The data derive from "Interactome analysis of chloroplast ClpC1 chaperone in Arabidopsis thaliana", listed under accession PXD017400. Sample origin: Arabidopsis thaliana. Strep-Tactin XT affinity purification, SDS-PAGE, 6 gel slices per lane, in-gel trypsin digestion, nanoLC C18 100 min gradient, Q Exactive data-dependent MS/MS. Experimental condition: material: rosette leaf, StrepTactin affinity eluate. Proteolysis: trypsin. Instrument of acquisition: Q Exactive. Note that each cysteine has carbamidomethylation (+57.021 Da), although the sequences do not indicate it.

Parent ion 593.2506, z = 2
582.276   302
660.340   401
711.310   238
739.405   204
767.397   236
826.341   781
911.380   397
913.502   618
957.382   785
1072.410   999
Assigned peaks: 582.276 y4; 711.310 y5; 826.341 y6; 957.382 y7; 1072.410 y8
Rank 1: LDMS(+27.99)EFMER (90%)
Molecular formula: C49H76N12O18S2; Error: +2.1 ppm; Backbone bonds with an ion: 5 of 8